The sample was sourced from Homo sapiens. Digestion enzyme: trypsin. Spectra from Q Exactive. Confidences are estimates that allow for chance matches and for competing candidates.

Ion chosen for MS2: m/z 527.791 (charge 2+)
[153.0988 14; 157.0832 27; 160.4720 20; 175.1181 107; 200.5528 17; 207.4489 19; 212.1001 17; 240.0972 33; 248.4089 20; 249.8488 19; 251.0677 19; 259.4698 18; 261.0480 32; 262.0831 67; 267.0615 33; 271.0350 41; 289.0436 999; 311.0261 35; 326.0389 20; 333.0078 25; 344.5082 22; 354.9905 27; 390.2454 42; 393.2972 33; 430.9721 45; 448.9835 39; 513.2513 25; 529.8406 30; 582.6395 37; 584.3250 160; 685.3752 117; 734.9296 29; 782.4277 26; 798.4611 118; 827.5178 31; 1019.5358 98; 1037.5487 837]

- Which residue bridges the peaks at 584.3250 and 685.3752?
  Gap: 101.0502 | Match: threonine (T) | Residue mass: 101.0477

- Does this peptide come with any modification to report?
  No, none.

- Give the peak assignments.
  175.1181: y1+
390.2454: y3+
584.3250: y5+
685.3752: y6+
798.4611: y7+
240.0972: b2-NH3+

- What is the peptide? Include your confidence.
  QQLTGHSKR (prob. 99%)

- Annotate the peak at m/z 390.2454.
  What appears at m/z 390.2454 is y3+, namely the last 3 residues (SKR), charge 1+.

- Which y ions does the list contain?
  y1, y3, y5, y6 and y7.